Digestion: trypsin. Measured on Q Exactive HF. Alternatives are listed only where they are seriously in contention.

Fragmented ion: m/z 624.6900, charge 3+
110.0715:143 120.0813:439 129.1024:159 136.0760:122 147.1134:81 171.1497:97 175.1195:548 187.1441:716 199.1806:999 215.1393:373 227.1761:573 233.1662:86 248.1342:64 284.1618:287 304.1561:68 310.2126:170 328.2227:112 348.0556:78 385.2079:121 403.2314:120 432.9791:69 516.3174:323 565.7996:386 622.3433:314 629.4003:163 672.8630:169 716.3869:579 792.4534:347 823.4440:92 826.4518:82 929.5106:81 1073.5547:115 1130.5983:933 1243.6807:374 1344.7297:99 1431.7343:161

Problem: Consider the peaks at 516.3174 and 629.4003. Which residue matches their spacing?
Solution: The observed gap, 113.0829, agrees with the residue mass of leucine or isoleucine (L/I), 113.0841.

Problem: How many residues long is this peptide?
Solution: It contains 17 residues.

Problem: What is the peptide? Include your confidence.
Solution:
* ILTISTLGGSHYLLLDR (very high, 99%)

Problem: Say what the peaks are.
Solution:
110.0715,imm. H
136.0760,imm. Y
175.1195,y1
187.1441,internal LT-CO
199.1806,a2
215.1393,internal LT
227.1761,b2
310.2126,b3-H2O
328.2227,b3
403.2314,y3
516.3174,y4
565.7996,y10++
622.3433,b12++
629.4003,y5
672.8630,y12++
716.3869,y13++
792.4534,y6
823.4440,y15++
929.5106,y7
1073.5547,y9
1130.5983,y10
1243.6807,b12
1344.7297,y12
1431.7343,y13

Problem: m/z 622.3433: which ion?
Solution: Peak at m/z 622.3433, assigned b12++: the first 12 residues (ILTISTLGGSHY), charge 2+.

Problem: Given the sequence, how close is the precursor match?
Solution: By calculation the m/z is 624.6912, which means an error of -1.9 ppm.

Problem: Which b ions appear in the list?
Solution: b2, b3 and b12.

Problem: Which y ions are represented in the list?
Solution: y1, y3, y4, y5, y6, y7, y9, y10, y12, y13 and y15.